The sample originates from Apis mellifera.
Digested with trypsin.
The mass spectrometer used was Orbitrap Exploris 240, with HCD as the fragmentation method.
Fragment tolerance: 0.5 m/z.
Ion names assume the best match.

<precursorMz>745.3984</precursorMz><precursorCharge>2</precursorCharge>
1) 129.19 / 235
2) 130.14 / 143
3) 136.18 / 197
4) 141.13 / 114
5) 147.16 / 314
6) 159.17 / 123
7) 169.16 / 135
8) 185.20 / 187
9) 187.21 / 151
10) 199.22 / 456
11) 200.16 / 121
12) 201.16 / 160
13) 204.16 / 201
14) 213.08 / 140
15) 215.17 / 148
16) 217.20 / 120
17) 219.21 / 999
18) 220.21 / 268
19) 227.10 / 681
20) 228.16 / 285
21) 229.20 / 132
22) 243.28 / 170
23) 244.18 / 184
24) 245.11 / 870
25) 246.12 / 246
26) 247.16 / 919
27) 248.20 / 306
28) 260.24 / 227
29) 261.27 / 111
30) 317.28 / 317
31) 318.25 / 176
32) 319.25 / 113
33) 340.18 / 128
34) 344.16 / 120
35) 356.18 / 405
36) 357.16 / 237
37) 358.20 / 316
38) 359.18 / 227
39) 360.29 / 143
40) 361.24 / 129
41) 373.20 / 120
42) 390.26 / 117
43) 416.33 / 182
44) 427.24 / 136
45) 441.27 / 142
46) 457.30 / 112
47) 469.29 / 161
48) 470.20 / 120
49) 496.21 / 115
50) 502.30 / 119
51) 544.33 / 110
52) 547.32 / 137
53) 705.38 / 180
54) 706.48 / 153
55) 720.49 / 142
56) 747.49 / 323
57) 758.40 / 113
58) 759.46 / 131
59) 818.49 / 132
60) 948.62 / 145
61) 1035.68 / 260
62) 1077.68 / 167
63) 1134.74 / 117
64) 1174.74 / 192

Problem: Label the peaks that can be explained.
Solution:
129.19  y(1)-18
147.16  y(1)
159.17  Imm-W
217.20  a(2)
227.10  b(2)-18
245.11  b(2)
260.24  y(2)
340.18  b(3)-18
358.20  b(3)
457.30  b(4)

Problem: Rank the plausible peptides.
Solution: {"EDLVNSLSSWVIK": "99%"}

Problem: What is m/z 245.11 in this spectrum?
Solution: Peak m/z 245.11 -> b(2): the first 2 residues (ED), charge 1+.

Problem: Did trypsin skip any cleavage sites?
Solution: Count: 0.

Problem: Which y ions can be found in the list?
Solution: y1 and y2.

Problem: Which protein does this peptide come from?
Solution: Thioredoxin domain-containing protein (LOC411255, A0A7M7TF71), residues 63 to 75.